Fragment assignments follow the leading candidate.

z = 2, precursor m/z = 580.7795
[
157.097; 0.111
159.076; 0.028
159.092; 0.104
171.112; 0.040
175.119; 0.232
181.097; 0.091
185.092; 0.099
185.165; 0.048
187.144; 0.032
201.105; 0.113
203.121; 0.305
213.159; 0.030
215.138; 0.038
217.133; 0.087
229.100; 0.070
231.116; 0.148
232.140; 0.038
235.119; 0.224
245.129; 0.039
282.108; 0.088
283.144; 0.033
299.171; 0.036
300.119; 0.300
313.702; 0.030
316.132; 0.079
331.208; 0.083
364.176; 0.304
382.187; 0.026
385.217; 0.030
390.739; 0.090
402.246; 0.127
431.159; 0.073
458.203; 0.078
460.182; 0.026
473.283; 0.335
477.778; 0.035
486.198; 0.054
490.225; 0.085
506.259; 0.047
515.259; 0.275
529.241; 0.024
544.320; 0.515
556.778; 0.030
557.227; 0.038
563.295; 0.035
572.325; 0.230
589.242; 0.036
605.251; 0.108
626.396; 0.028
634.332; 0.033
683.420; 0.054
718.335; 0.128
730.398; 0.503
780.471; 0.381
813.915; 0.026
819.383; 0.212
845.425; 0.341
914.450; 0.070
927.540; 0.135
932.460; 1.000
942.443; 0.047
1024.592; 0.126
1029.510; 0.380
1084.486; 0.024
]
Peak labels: {"internal-GV": 157.097, "immonium W": 159.092, "y1": 175.119, "internal-PS": 185.092, "a2": 201.105, "b2": 229.100, "internal-PSD-H2O": 282.108, "internal-AAGV": 299.171, "internal-PSD": 300.119, "b3": 316.132, "y3": 331.208, "y4-NH3": 385.217, "y4": 402.246, "b4": 431.159, "internal-SDWA": 460.182, "y5": 473.283, "internal-PSDW": 486.198, "y10++": 515.259, "y6": 544.320, "y7": 730.398, "y8": 845.425, "y9-H2O": 914.450, "y9": 932.460, "y10": 1029.510}
Ranking:
1. MPSDWAAAGVR 0.99
Molecular formula: C50H77N15O15S | Monoisotopic mass: 1159.5444 Da | Precursor error: +0.0 ppm | Matched intensity: 59% | Bond coverage: 9 of 10 | From protein: Peptidoglycan binding domain protein (SPO3488, Q5LMS4) | Residues: 280-290 | Protein's organism: Ruegeria pomeroyi | Residues the ladder does not order: G9-V10

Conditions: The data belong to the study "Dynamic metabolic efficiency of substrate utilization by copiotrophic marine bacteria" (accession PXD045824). Organisms in this study: Alteromonas macleodii and Ruegeria pomeroyi DSS-3. Recorded for this sample: strain: DSS-3; material: cells; medium: acetate. Proteins were digested with trypsin. Spectra from Orbitrap Fusion.